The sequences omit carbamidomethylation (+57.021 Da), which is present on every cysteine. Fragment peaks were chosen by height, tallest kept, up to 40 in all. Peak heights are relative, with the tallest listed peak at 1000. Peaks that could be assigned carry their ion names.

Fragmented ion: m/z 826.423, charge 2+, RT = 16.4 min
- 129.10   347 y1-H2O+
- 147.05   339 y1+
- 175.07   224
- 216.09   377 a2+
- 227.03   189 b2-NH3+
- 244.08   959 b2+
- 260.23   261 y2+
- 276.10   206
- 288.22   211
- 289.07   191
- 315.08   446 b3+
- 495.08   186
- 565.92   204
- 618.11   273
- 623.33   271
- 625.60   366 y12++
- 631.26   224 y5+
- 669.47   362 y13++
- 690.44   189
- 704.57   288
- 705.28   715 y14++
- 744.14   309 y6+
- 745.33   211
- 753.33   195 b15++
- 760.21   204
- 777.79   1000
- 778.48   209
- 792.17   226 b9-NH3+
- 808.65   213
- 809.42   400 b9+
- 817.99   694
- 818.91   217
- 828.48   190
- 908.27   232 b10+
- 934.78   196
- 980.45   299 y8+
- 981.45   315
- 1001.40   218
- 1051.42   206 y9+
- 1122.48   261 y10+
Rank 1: NEASGAAAHVIQENIK, firm
Modifications: none
Theoretical neutral mass: 1650.8325 Da
Intensity explained: 53%
Bonds covered: 11 of 15
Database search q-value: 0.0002
Order taken from the database: N1-E2, G5-A6, Q12-N14

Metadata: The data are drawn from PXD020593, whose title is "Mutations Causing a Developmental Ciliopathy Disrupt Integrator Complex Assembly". The study covers Drosophila melanogaster and Homo sapiens. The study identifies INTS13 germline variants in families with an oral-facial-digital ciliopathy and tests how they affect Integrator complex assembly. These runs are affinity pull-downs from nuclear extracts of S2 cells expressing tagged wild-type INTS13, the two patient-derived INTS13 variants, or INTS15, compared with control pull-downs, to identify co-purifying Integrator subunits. Protease used: trypsin. Instrument: Orbitrap Fusion. Fragment m/z values are accurate only to about 0.5.